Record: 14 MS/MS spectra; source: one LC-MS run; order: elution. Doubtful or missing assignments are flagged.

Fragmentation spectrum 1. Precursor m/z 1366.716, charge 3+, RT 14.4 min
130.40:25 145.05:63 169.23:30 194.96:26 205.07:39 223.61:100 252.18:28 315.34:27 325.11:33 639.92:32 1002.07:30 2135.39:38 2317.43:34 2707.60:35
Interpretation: GSGMIAGESSLAYDEVITISLVTC[Carbamidomethyl]RAIGIGAYLVRLGQR via the M+1 peak
Reliability: 0.60
Peak assignments:
1002.07  y18++

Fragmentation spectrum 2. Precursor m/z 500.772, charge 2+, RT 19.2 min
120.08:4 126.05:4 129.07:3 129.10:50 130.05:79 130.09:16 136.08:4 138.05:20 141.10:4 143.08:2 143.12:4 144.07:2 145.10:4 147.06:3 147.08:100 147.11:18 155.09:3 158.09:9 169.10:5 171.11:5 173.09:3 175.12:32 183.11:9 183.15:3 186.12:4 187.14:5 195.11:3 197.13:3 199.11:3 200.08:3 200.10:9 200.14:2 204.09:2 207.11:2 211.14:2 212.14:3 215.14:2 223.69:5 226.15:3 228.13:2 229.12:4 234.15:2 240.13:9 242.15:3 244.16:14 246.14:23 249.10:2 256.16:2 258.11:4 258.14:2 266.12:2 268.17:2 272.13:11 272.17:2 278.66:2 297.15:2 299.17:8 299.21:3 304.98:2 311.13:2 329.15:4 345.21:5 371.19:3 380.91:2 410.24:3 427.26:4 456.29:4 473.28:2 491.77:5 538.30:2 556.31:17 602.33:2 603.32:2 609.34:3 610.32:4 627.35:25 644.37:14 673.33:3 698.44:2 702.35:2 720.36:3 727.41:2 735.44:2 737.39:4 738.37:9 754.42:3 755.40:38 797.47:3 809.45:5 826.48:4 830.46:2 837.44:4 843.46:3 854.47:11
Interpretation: KGIQEAQVQ
Reliability: 0.99
Elemental formula: C42H73N13O15
Protein's organism: Mus musculus
Termini: one end was not made by the enzyme
Residues the ladder does not order: K1-G2
Peak assignments:
129.07  y1-H2O+
130.05  y1-NH3+
143.12  internal-GI-CO
147.08  y1+
169.10  b2-NH3+
171.11  internal-GI
186.12  b2+
200.10  internal-AQ
228.13  y2-H2O+
229.12  y2-NH3+
242.15  internal-IQ
246.14  y2+
258.11  internal-QE
278.66  b5++
299.17  internal-GIQ
299.21  b3+
311.13  internal-QEA-H2O
329.15  internal-QEA
410.24  b4-NH3+
427.26  b4+
491.77  precursor-H2O++
538.30  b5-H2O+
556.31  b5+
609.34  b6-H2O+
610.32  b6-NH3+
627.35  b6+
702.35  y6+
727.41  a7+
737.39  b7-H2O+
738.37  b7-NH3+
755.40  b7+
826.48  a8+
837.44  b8-NH3+
854.47  b8+

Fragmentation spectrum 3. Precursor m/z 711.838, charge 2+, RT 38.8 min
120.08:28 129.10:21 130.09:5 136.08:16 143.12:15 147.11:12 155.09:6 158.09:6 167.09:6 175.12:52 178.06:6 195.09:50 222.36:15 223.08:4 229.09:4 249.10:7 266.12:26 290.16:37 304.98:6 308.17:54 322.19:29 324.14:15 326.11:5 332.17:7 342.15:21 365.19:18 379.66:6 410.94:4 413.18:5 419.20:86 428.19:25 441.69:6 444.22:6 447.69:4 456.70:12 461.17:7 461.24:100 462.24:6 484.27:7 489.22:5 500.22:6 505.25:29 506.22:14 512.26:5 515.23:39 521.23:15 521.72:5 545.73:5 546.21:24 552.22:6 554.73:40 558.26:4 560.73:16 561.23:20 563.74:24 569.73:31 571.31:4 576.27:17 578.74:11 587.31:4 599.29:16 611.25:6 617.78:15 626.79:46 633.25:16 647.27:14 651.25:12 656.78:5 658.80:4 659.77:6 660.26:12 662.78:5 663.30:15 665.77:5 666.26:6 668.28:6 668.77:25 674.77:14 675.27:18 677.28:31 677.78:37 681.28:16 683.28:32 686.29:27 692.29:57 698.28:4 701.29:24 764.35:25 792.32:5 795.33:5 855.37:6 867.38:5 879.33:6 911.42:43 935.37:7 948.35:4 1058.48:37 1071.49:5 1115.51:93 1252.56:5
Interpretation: AVHGFFTSN[Deamidated]NATR
Reliability: 0.99
Elemental formula: C62H91N19O20
Protein's organism: Mus musculus
Residues the ladder does not order: A1-V2, N10-T12
Peak assignments:
120.08  imm. F
143.12  a2+
158.09  y1-NH3+
175.12  y1+
290.16  b3-H2O+
308.17  b3+
342.15  internal-HGF
365.19  b4+
444.22  y4-NH3+
461.24  y4+
484.27  a5+
489.22  internal-HGFF
512.26  b5+
521.23  y9-NH3++
558.26  y10++
576.27  y5+
617.78  y11-H2O++
626.79  y11++
663.30  y6+
764.35  y7+
911.42  y8+
1058.48  y9+
1115.51  y10+
1252.56  y11+

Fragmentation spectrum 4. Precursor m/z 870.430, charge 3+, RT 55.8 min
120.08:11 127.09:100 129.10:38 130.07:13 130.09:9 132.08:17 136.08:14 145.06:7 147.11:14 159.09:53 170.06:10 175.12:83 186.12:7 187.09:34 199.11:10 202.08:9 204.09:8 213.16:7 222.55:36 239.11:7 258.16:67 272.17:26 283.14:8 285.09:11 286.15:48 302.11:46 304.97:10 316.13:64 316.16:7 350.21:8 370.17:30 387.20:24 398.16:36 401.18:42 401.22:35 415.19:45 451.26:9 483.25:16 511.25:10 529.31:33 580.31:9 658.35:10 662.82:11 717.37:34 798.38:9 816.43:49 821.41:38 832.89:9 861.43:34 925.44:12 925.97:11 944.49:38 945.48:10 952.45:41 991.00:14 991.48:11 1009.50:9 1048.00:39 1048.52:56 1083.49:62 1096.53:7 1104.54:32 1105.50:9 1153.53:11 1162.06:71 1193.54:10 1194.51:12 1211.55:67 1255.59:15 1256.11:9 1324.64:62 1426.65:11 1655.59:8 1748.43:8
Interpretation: VWDLNMEGRPVETHQVHEYLR via the M+1 peak
Reliability: 0.99
Elemental formula: C115H174N34O34S
Protein's organism: Mus musculus
Residues the ladder does not order: V1-W2, E7-E12, T13-H14, Y19-L20
Peak assignments:
136.08  imm. Y
159.09  imm. W
175.12  y1+
258.16  a2+
286.15  b2+
401.18  b3+
451.26  y3+
580.31  y4+
717.37  y5+
816.43  y6+
832.89  b14++
925.44  y15++
944.49  y7+
991.00  y16++
1048.00  y17++
1083.49  b9-H2O+
1104.54  y18++
1153.53  y19-NH3++
1162.06  y19++
1426.65  b12+

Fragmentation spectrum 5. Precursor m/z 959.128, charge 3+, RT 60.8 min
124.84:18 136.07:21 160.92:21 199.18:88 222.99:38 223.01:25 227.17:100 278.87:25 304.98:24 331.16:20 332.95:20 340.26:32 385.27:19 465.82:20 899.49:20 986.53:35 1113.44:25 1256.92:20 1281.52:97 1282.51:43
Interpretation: LILLYHPDKQSADVPAGTMEEC[Carbamidomethyl]MQK via the M+1 peak
Reliability: 0.60
Peak assignments:
136.07  imm. Y
199.18  a2+
227.17  b2+
340.26  b3+
1113.44  y9+
1281.52  y11+

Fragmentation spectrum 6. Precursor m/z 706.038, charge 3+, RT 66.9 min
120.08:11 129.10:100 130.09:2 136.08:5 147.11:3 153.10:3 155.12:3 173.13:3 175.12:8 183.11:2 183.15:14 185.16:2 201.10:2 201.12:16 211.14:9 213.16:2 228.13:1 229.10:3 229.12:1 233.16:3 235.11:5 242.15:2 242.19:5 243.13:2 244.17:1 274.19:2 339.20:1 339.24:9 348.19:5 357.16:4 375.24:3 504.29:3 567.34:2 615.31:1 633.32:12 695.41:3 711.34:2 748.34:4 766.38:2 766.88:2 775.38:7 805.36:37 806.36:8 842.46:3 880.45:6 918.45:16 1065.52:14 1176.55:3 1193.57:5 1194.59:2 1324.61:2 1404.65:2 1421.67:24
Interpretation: N[Deamidated]LKPIKPMQFLGDEETVR
Reliability: 0.80
Peak assignments:
120.08  imm. F
175.12  y1+
183.15  internal-PI-CO
201.12  a2+
211.14  internal-PI
229.12  b2+
242.19  internal-LK
274.19  y2+
339.20  b3-H2O+
339.24  internal-LKP
357.16  internal-PMQ
375.24  y3+
567.34  b5+
615.31  y5-H2O+
633.32  y5+
711.34  y12++
748.34  y6+
766.38  y13-H2O++
766.88  y13-NH3++
775.38  y13++
805.36  y7+
880.45  y15++
918.45  y8+
1065.52  y9+
1176.55  y10-NH3+
1193.57  y10+
1324.61  y11+
1404.65  y12-NH3+
1421.67  y12+

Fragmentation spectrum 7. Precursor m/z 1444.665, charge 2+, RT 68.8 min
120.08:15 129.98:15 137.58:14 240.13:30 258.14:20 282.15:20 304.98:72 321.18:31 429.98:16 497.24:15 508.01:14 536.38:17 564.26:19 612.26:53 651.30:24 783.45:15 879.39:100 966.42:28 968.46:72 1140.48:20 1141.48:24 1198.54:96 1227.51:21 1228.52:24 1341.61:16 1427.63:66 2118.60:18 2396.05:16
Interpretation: ASVFSPPSSQDSGLVSLSSSSPMSNESSK via the M+2 peak
Reliability: 0.75
Runners-up: ASVFSPPSSQ[Deamidated]DSGLVSLSSSSPMSNESSK via the M+1 peak 0.15
Either deamidation, or the instrument picked a heavier isotope.
Protein's organism: Mus musculus
Peak assignments for the first candidate:
120.08  imm. F
240.13  b3-H2O+
258.14  b3+
282.15  internal-SPP
321.18  y3+
497.24  internal-PPSSQ
564.26  y5+
612.26  internal-PPSSQD
879.39  y8+
966.42  y9+
1140.48  y11+
1141.48  y11+ 13C
1227.51  y12+
1228.52  y12+ 13C
1427.63  y14+

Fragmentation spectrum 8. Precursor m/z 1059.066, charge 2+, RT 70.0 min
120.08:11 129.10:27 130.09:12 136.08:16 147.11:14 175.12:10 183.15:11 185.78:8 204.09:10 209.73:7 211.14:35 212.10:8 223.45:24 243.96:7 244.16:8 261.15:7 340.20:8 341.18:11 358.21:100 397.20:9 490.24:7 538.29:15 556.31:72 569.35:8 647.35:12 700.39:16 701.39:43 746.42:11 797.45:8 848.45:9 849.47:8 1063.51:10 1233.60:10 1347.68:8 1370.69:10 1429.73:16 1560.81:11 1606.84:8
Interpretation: IPEGIHVDSDGLITIPTPNK via the M+1 peak
Reliability: 0.99
Elemental formula: C94H154N24O31
Protein's organism: Mus musculus
Residues the ladder does not order: I1-P2, E3-G4, D8-D10, G11-L12, I13-I15, P16-T17
Peak assignments:
129.10  y1-H2O+
130.09  y1-NH3+
147.11  y1+
183.15  a2+
211.14  b2+
212.10  internal-PN
261.15  y2+
340.20  y3-H2O+
341.18  y3-NH3+
358.21  y3+
397.20  b4+
538.29  y5-H2O+
556.31  y5+
647.35  b6+
746.42  b7+
1063.51  b10+
1233.60  b12+
1370.69  y13+
1429.73  b14-H2O+
1560.81  b15+
1606.84  y15+

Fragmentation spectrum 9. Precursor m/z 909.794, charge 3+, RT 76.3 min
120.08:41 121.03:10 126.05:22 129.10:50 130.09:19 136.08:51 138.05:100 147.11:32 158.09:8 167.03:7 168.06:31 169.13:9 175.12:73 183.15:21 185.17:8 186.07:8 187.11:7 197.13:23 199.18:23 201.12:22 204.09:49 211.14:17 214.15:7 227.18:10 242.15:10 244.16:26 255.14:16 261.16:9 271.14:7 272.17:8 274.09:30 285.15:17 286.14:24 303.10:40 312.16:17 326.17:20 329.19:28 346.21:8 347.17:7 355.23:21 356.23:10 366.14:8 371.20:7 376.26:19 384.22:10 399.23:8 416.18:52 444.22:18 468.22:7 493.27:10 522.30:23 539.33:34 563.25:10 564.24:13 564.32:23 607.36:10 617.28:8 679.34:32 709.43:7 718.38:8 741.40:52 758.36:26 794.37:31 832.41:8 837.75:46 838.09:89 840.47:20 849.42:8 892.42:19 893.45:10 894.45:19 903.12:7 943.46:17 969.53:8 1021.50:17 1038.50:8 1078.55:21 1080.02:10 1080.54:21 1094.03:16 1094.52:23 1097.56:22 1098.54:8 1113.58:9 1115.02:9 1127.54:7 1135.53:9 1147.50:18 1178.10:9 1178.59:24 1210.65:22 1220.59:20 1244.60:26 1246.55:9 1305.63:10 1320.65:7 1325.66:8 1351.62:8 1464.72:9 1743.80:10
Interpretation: VDREALALC[Carbamidomethyl]TDRDLQEMGIPLGPR via the M+2 peak
Reliability: 0.99
Elemental formula: C114H193N35O38S2
Protein's organism: Mus musculus
Residues the ladder does not order: V1-R3, A7-D11, G18-I19, P20-L21
Peak assignments:
158.09  y1-NH3+
175.12  y1+
187.11  a2+
255.14  y2-NH3+
272.17  y2+
286.14  b5++
312.16  y3-NH3+
329.19  y3+
371.20  b3+
522.30  y5-NH3+
539.33  y5+
709.43  y7+
741.40  y13++
758.36  b13++
840.47  y8+
903.12  precursor-H2O+++
943.46  b16++
969.53  y9+
1021.50  y18++
1080.54  y10-NH3+
1094.03  b19++
1097.56  y10+
1113.58  y20++
1178.10  y21++
1178.59  y21++ 13C
1210.65  y11+
1244.60  b11+
1325.66  y12+

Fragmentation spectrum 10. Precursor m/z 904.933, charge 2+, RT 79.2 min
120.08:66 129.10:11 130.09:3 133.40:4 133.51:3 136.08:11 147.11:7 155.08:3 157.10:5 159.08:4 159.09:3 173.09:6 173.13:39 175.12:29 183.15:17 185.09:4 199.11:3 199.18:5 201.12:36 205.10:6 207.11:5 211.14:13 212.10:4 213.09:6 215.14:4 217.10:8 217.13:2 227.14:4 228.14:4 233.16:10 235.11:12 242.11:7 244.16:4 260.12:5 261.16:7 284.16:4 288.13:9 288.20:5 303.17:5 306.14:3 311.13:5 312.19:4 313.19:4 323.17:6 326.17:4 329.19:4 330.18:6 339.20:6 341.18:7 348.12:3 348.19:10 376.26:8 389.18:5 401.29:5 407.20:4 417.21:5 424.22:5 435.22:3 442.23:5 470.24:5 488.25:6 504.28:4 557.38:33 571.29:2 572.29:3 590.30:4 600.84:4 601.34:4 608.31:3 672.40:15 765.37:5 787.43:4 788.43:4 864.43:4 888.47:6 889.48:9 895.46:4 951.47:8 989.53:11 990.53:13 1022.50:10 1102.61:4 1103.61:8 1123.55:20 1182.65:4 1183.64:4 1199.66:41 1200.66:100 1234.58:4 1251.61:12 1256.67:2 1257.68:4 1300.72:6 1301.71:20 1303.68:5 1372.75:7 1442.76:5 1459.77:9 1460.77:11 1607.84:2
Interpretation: TMDPLQTASVQWFER
Reliability: 0.90
Elemental formula: C80H121N21O25S
Protein's organism: Mus musculus
Termini: one end was not made by the enzyme
Residues the ladder does not order: T1-D3, P4-L5, Q11-E14
Peak assignments:
120.08  imm. F
159.09  imm. W
175.12  y1+
205.10  a2+
348.12  b3+
765.37  y5+
864.43  y6+
951.47  y7+
1022.50  y8+
1123.55  y9+
1234.58  y10-NH3+
1251.61  y10+

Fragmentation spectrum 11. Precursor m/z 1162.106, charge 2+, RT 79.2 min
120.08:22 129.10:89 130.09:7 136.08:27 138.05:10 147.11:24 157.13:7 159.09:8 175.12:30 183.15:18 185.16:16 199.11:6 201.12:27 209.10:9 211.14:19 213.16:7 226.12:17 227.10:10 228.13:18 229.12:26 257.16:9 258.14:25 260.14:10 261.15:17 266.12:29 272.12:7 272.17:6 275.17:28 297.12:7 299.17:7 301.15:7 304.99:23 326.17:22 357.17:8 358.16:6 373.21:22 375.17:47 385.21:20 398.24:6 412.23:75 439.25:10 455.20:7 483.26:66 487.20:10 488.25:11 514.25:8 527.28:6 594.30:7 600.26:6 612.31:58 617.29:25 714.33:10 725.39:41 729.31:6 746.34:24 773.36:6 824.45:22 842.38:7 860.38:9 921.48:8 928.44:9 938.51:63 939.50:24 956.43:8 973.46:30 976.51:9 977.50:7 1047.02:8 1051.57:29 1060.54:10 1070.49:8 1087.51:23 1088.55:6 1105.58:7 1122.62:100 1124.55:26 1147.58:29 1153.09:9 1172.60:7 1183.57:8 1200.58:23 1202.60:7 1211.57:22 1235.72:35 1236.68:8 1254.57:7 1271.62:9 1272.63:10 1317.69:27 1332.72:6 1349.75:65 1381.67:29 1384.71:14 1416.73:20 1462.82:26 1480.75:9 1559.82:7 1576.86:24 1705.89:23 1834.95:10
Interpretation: MKDLEENLNIAINVIEAHQK via the M+1 peak
Reliability: 0.98
Elemental formula: C100H168N28O33S
Protein's organism: Mus musculus
Residues the ladder does not order: M1-K2
Peak assignments:
129.10  y1-H2O+
130.09  y1-NH3+
147.11  y1+
185.16  internal-VI-CO
201.12  internal-DL-CO
209.10  internal-AH
213.16  internal-VI
228.13  internal-NL
229.12  internal-DL
257.16  y2-H2O+
258.14  y2-NH3+
260.14  b2+
266.12  internal-HQ
275.17  y2+
299.17  internal-NIA
358.16  internal-DLE
375.17  b3+
398.24  internal-AINV
412.23  y3+
483.26  y4+
487.20  internal-DLEE
488.25  b4+
594.30  y5-H2O+
600.26  b5-NH3+
612.31  y5+
617.29  b5+
725.39  y6+
729.31  b6-NH3+
746.34  b6+
824.45  y7+
842.38  b7-H2O+
860.38  b7+
921.48  y8-NH3+
938.51  y8+
956.43  b8-NH3+
973.46  b8+
1051.57  y9+
1070.49  b9-NH3+
1087.51  b9+
1088.55  b19++
1105.58  y10-NH3+
1122.62  y10+
1153.09  precursor-NH3++
1183.57  b10-NH3+
1200.58  b10+
1235.72  y11+
1271.62  b11+
1272.63  b11+ 13C
1332.72  y12-NH3+
1349.75  y12+
1384.71  b12+
1462.82  y13+
1480.75  b13-H2O+
1559.82  y14-NH3+
1576.86  y14+
1705.89  y15+
1834.95  y16+

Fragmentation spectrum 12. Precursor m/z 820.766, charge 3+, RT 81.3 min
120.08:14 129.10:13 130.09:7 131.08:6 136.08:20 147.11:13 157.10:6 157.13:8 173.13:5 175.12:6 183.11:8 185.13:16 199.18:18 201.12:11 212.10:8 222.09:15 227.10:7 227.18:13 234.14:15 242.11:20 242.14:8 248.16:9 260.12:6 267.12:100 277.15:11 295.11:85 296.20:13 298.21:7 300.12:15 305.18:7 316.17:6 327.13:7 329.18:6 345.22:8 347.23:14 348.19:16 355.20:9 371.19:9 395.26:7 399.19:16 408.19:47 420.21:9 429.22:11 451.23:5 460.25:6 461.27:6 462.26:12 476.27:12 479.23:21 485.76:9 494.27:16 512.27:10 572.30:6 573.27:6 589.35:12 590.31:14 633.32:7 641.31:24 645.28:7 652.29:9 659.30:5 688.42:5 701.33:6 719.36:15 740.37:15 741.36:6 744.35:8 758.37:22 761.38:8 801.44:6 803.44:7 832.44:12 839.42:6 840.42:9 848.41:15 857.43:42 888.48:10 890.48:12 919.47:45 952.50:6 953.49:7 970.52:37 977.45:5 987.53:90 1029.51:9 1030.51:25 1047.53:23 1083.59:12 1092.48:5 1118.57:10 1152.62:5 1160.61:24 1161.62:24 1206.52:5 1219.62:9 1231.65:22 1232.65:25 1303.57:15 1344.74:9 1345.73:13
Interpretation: LN[Deamidated]SNTQVVLLSATMPSDVLEVTK
Reliability: 0.60
Runners-up: LNSN[Deamidated]TQVVLLSATMPSDVLEVTK 0.35
The site of the modification is ambiguous.
Protein's organism: Mus musculus
Peak assignments for the first candidate:
129.10  y1-H2O+
130.09  y1-NH3+
147.11  y1+
201.12  a2+
242.11  internal-SAT-H2O
248.16  y2+
260.12  internal-SAT
300.12  internal-PSD
329.18  internal-TQV
347.23  y3+
399.19  internal-PSDV
476.27  y4+
485.76  y9-NH3++
494.27  y9++
512.27  internal-PSDVL
589.35  y5+
641.31  internal-PSDVLE
659.30  b6+
688.42  y6+
758.37  b7+
803.44  y7+
839.42  b8-H2O+
840.42  b8-NH3+
857.43  b8+
890.48  y8+
952.50  b9-H2O+
953.49  b9-NH3+
970.52  b9+
987.53  y9+
1083.59  b10+
1118.57  y10+
1152.62  b11-H2O+
1219.62  y11+

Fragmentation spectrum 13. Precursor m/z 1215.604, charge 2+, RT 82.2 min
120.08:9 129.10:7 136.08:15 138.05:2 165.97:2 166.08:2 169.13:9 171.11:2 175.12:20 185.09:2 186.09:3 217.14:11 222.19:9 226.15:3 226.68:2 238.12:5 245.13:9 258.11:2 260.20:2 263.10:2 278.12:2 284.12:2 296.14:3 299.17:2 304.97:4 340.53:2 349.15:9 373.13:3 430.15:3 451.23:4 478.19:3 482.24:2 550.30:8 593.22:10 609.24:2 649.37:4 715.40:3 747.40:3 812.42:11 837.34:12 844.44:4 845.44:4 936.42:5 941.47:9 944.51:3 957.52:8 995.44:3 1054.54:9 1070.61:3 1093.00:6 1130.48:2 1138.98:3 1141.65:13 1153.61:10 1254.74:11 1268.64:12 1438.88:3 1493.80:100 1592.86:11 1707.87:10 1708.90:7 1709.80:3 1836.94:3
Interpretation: LMYGQEDVPKDVLEYVVFER via the M+1 peak
Reliability: 0.99
Elemental formula: C111H169N25O34S
Protein's organism: Mus musculus
Residues the ladder does not order: L1-M2, Y3-Q5, P9-K10, F18-E19
Peak assignments:
120.08  imm. F
136.08  imm. Y
175.12  y1+
186.09  internal-GQ
217.14  a2+
226.15  internal-PK
245.13  b2+
258.11  internal-QE
349.15  internal-YGQ
373.13  internal-QED
430.15  internal-GQED
451.23  y3+
478.19  internal-YGQE
550.30  y4+
649.37  y5+
747.40  y12++
812.42  y6+
837.34  b7+
845.44  y14-H2O++
936.42  b8+
941.47  y7+
1054.54  y8+
1153.61  y9+
1268.64  y10+
1493.80  y12+
1592.86  y13+
1707.87  y14+
1836.94  y15+

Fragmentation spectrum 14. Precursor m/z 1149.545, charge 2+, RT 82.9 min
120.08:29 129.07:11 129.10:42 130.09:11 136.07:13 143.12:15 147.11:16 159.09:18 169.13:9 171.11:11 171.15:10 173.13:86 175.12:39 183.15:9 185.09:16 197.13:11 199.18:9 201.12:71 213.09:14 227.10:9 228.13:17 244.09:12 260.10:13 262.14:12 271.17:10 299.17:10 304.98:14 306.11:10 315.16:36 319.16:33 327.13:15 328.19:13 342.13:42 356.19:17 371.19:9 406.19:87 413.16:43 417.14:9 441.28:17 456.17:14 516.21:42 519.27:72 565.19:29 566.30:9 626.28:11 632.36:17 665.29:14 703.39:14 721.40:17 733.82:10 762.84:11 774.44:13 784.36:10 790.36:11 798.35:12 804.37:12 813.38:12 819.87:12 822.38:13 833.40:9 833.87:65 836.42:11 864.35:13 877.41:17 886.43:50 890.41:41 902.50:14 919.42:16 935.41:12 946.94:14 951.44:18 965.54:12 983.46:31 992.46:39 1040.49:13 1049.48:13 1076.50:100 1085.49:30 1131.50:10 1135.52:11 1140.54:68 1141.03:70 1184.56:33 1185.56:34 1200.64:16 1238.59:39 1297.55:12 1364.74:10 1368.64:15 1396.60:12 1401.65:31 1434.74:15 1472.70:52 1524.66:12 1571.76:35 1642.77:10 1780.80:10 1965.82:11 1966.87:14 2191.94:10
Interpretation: SINPDEAVAYGAAVQAAILSGDK, carrying a calcium ion in place of two protons (+37.947 Da) at an undetermined site
Reliability: 0.90
Protein's organism: Mus musculus
Peak assignments:
129.10  y1-H2O+
130.09  y1-NH3+
136.07  imm. Y
147.11  y1+
173.13  a2+
201.12  b2+
262.14  y2+
299.17  internal-AVQ
315.16  b3+
319.16  y3+
371.19  internal-EAVA
406.19  y4+
519.27  y5+
565.19  b5+
632.36  y6+
703.39  y7+
774.44  y8+
864.35  b8+
902.50  y9+
935.41  y19-NH3++
983.46  y20-H2O++
992.46  y20++
1040.49  y21-H2O++
1049.48  y21++
1140.54  precursor-H2O++
1141.03  precursor-NH3++
1200.64  y13+
1297.55  b13+
1396.60  b14+
1434.74  y15+
1524.66  b15+
1966.87  y20-NH3+

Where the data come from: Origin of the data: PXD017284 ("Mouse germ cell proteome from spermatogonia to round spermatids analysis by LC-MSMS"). The biological material was derived from Mus musculus. The digesting enzyme was trypsin. MS2 spectra: HCD, acquired on Q Exactive HF.